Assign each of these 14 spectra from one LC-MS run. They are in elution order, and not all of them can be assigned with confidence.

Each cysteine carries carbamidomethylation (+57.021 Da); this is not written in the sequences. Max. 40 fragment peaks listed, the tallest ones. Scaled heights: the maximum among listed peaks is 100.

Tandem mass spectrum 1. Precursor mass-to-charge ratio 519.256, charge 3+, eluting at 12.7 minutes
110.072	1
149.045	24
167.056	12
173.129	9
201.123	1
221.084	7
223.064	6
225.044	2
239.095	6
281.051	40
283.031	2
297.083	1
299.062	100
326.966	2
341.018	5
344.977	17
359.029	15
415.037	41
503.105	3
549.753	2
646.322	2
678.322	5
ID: SISAVHSIHDM(ox)SQK 60%
Annotated peaks:
173.129 a2
678.322 y12^2+
646.322 y12-CH4SO^2+
549.753 y9^2+
201.123 b2
110.072 imm(H)

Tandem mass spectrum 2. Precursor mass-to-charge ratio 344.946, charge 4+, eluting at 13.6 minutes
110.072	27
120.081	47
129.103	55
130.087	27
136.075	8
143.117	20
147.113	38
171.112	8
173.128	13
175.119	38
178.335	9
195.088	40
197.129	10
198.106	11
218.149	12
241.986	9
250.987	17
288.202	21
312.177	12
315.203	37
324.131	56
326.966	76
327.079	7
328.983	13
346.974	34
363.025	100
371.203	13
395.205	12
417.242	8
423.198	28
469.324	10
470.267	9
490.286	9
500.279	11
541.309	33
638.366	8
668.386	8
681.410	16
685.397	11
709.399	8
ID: GHEVVAVVRDPAK 99%
Bonds covered: 7 of 12
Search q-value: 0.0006
Annotated peaks:
324.131 b3
129.103 y1-H2O
195.088 b2
147.113 y1
315.203 y3
423.198 b4
110.072 imm(H)
130.087 y1-NH3
371.203 internal VRD
218.149 y2
395.205 a4
685.397 y6

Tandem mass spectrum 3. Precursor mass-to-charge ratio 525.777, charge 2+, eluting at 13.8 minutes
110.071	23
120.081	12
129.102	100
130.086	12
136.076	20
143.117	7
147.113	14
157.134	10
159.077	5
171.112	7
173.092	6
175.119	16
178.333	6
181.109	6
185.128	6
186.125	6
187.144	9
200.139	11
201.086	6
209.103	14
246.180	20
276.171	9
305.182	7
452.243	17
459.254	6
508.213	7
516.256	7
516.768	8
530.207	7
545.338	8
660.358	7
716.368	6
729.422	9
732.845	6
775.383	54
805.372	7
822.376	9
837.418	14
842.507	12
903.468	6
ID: FKDDVAEVK 99%
Bonds covered: 6 of 8
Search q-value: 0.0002
Annotated peaks:
129.102 y1-H2O
775.383 y7
246.180 y2
452.243 y8^2+
147.113 y1
130.086 y1-NH3
120.081 imm(F)
276.171 b2
516.768 precursor-H2O^2+
545.338 y5
660.358 y6
805.372 b7
903.468 y8

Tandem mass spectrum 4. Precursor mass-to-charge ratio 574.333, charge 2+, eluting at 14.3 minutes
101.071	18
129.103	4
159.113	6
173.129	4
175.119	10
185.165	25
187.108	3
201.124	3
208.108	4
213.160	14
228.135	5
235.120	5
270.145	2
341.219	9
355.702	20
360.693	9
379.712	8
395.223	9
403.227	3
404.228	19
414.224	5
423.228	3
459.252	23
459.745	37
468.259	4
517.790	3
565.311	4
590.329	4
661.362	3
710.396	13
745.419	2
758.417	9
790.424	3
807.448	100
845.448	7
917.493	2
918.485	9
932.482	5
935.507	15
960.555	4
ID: LVQPHGIVER 99%
Bonds covered: 6 of 9
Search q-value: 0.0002
Annotated peaks:
807.448 y7
459.745 y8-NH3^2+
185.165 a2
459.252 y8-H2O^2+
355.702 y6^2+
404.228 y7^2+
101.071 imm(Q)
935.507 y8
213.160 b2
710.396 y6
175.119 y1
341.219 b3
395.223 y7-H2O^2+
918.485 y8-NH3
228.135 internal VQ
235.120 internal PH
468.259 y8^2+
517.790 y9^2+
790.424 y7-NH3
403.227 y3
917.493 y8-H2O

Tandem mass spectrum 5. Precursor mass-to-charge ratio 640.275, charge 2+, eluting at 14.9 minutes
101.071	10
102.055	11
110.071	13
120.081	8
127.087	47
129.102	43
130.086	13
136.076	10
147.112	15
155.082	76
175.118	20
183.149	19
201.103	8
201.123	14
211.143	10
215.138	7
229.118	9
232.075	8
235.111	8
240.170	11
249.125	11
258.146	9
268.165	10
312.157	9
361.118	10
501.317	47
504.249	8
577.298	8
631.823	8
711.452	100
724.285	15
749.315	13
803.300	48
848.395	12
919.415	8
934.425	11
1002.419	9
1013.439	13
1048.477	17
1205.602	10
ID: ACEAVDECIGR 90%
Bonds covered: 5 of 10
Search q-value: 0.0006
Annotated peaks:
175.118 y1
1048.477 y9
749.315 y6
848.395 y7
102.055 imm(E)
361.118 b3
919.415 y8
232.075 b2

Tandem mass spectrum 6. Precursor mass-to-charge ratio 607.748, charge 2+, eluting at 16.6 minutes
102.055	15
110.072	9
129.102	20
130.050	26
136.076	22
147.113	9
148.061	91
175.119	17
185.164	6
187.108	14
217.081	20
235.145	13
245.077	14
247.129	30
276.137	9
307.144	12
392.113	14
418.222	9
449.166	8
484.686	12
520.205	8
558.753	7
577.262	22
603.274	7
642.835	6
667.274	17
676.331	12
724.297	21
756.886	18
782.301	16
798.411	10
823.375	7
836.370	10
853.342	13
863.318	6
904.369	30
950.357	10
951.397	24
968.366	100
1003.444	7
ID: DEM(ox)KFDADVE 99%
Bonds covered: 8 of 9
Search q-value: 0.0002
Annotated peaks:
968.366 b8
148.061 y1
247.129 y2
904.369 b8-CH4SO
130.050 y1-H2O
217.081 a2
667.274 b5
782.301 b6
102.055 imm(E)
392.113 b3
245.077 b2
853.342 b7
484.686 b8^2+
950.357 b8-H2O
276.137 internal M(ox)K
520.205 b4
449.166 internal FDAD
603.274 b5-CH4SO
823.375 y7

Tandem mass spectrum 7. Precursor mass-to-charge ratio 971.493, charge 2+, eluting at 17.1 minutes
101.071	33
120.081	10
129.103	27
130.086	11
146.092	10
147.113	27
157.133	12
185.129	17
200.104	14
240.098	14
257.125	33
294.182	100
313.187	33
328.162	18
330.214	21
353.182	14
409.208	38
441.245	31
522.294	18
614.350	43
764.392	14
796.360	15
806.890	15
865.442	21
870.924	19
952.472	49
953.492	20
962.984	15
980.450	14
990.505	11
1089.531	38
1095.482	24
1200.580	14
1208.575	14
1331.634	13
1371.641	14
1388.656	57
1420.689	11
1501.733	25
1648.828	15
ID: LAQQLGNQHSTNQLDFK 99%
Bonds covered: 13 of 16
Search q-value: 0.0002
Annotated peaks:
294.182 y2
1388.656 y12
952.472 y8
1089.531 y9
409.208 y3
101.071 imm(Q)
257.125 internal QQ
313.187 b3
441.245 b4
147.113 y1
129.103 y1-H2O
1501.733 y13
865.442 y7
870.924 y15-NH3^2+
522.294 y4
328.162 internal AQQ
185.129 b2
962.984 precursor-NH3^2+
806.890 y14-NH3^2+
200.104 internal AQ
764.392 y6
1371.641 y12-NH3
1200.580 y10-NH3
1331.634 y11
157.133 a2
130.086 y1-NH3
1420.689 b13
990.505 b9
120.081 imm(F)

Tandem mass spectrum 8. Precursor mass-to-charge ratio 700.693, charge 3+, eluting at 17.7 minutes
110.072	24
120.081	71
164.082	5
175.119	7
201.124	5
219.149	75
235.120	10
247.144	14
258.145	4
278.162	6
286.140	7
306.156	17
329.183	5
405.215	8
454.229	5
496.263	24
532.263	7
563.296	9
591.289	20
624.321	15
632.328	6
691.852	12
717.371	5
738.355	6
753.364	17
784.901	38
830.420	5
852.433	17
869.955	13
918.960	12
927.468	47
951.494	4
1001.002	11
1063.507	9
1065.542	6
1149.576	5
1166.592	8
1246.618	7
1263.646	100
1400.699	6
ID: VFDGLPAHPTNVVEQPHSR 99%
Bonds covered: 14 of 18
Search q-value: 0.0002
Annotated peaks:
1263.646 y11
219.149 a2
120.081 imm(F)
927.468 y17^2+
784.901 y14^2+
496.263 y4
110.072 imm(H)
852.433 y7
753.364 y6
306.156 internal PAH
624.321 y5
247.144 b2
869.955 y16^2+
691.852 y12-H2O^2+
918.960 y17-NH3^2+
1001.002 y18^2+
235.120 internal HP
1166.592 y10
1246.618 y11-NH3
175.119 y1
286.140 internal DGL
1400.699 y12
632.328 y11^2+
1065.542 y9
1149.576 b11
454.229 internal VEQP
951.494 y8

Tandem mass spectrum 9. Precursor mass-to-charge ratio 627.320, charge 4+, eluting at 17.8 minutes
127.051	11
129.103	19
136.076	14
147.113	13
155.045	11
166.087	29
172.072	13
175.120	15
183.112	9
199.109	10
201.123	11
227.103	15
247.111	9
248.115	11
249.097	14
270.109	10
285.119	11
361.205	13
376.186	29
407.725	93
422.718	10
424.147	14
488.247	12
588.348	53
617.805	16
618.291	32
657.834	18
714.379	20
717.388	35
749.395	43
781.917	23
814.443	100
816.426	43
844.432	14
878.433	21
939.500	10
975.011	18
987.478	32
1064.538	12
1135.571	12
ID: GNGTEVASLDPHKTEGVPESNVIR 90%
Bonds covered: 8 of 23
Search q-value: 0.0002
Annotated peaks:
814.443 y7
407.725 y7^2+
588.348 y5
717.388 y6
781.917 y14^2+
975.011 y18^2+
175.120 y1
227.103 internal PE
172.072 b2
155.045 b2-NH3
201.123 internal SL
939.500 y17^2+
199.109 internal PE-CO
183.112 internal SL-H2O

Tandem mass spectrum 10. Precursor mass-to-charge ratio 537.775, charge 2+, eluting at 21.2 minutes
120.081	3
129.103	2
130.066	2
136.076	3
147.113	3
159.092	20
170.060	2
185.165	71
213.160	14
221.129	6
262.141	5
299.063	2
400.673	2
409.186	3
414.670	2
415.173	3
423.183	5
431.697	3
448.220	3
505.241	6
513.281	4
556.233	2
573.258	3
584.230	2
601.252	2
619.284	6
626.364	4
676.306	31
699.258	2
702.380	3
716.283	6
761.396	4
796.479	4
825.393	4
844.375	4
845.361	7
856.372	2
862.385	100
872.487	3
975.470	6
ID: VIWGNGWDK 90%
Bonds covered: 8 of 8
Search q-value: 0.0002
Annotated peaks:
862.385 y7
185.165 a2
676.306 y6
159.092 imm(W)
213.160 b2
845.361 y7-NH3
619.284 y5
975.470 y8
505.241 y4
423.183 y7-NH3^2+
262.141 y2
844.375 y7-H2O
448.220 y3
431.697 y7^2+
415.173 internal WGNG
147.113 y1
129.103 y1-H2O

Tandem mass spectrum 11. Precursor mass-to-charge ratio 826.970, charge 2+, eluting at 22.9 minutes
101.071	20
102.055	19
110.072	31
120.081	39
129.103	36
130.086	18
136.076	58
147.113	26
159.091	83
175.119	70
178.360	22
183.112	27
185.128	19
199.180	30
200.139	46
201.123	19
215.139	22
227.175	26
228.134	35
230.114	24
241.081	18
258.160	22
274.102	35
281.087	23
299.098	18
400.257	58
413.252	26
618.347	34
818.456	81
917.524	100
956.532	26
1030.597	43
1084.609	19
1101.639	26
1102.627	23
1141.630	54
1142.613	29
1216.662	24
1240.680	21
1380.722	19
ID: LLWVGGAGSLEVAPGVK 90%
Bonds covered: 7 of 16
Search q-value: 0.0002
Annotated peaks:
159.091 imm(W)
818.456 precursor-NH3^2+
400.257 y4
1141.630 y13
129.103 y1-H2O
199.180 a2
413.252 b3
956.532 y10
147.113 y1
227.175 b2
1240.680 y14
102.055 imm(E)
1084.609 y12
130.086 y1-NH3

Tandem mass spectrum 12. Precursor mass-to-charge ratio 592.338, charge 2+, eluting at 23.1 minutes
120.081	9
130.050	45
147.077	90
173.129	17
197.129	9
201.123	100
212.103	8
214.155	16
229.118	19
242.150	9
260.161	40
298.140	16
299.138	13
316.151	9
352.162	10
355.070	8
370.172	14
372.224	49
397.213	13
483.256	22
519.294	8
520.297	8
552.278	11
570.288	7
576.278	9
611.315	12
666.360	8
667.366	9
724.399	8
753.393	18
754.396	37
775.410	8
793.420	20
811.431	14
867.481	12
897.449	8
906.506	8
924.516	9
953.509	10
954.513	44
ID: QLPNSAISLLQ 99%
Bonds covered: 6 of 10
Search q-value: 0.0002
Annotated peaks:
147.077 y1
130.050 y1-NH3
260.161 y2
483.256 internal PNSAI
793.420 b8-H2O
214.155 a2
811.431 b8
370.172 internal PNSA
299.138 internal PNS
611.315 b6
924.516 b9
242.150 b2
906.506 b9-H2O
724.399 b7
570.288 internal PNSAIS
Looks chimeric with: DISLSFFPGAK, charge 2, m/z 591.31; its peaks: b2 229.118, b3 316.151, y4 372.224, y5 519.294, y6 666.360, y7 753.393, y9 953.509

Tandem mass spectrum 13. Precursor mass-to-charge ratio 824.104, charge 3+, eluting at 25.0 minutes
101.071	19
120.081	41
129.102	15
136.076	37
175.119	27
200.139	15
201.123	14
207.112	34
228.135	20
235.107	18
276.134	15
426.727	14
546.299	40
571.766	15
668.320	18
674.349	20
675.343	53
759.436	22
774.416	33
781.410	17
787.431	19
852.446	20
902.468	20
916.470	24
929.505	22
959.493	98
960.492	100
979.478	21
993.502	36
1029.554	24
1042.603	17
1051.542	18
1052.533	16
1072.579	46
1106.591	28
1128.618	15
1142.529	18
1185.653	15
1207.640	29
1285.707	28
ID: SFPVDENILAAQLLGQVEGSLNR 90%
Bonds covered: 9 of 22
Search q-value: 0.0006
Annotated peaks:
960.492 y9 iso1
959.493 y9
675.343 y6
1072.579 y10
120.081 imm(F)
546.299 y5
207.112 a2
774.416 y7
175.119 y1
902.468 y8
101.071 imm(Q)
235.107 b2
1185.653 y11
Looks chimeric with: HSIM(ox)ENQMDGSVVLEITAETPR, charge 3, m/z 825.06; its peaks: y6 674.349, y7 787.431, y8 916.470, y9 1029.554

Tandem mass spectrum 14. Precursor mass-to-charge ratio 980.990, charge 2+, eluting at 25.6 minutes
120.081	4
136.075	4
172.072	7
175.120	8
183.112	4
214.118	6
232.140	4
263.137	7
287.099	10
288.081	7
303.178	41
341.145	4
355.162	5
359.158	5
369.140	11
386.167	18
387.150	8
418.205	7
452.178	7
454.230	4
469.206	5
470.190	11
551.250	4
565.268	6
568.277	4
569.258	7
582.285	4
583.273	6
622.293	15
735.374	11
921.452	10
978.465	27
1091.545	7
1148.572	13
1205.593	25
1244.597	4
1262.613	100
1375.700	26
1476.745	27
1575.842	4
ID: VNGDVTIGGGLGGEIGFDAGR 99%
Bonds covered: 17 of 20
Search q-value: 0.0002
Annotated peaks:
1262.613 y14
303.178 y3
978.465 y10
1476.745 y16
1375.700 y15
1205.593 y13
386.167 b4
622.293 y6
1148.572 y12
369.140 b4-NH3
735.374 y7
287.099 internal NGD
921.452 y9
175.120 y1
172.072 internal NG
418.205 y4
569.258 b6-NH3
1091.545 y11
565.268 y5
214.118 b2
232.140 y2
120.081 imm(F)
1244.597 y14-H2O
568.277 b6-H2O

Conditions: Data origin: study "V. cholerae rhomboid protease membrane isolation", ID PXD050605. Sampled organism(s): Vibrio cholerae O1 biovar El Tor str. N16961. The enzyme used for digestion was trypsin. The mass spectrometer used for acquisition was Orbitrap Fusion Lumos.